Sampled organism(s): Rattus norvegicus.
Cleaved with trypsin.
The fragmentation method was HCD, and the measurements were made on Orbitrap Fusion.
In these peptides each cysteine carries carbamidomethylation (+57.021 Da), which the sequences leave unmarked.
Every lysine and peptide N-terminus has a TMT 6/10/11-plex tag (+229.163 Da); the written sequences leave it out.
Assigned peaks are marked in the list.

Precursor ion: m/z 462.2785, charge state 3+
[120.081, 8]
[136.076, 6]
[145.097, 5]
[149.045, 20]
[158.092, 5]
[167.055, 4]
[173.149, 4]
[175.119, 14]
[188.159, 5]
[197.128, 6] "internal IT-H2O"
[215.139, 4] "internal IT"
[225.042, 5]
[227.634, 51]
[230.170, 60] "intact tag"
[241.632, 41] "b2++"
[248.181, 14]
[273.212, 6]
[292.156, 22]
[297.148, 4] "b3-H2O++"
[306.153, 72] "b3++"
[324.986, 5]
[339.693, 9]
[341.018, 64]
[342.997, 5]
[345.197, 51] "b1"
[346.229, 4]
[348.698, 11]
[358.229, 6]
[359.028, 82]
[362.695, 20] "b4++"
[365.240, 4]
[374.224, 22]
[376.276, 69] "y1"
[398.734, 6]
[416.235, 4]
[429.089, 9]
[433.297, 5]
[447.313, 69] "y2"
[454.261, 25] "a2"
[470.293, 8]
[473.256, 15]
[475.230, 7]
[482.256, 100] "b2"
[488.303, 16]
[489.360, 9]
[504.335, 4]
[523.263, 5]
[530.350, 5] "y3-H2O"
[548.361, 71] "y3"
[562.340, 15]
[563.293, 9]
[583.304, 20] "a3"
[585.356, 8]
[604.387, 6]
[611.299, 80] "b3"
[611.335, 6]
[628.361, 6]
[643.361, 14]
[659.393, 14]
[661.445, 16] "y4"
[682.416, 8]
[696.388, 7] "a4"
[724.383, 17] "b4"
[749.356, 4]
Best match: DHELITAK (99%)
PTMs: only the fixed ones
Theoretical neutral mass: 1383.8128 Da
Mass error: +0.7 ppm
Intensity explained: 57%
Neutral mass: 1383.814 Da
Order taken from the database: none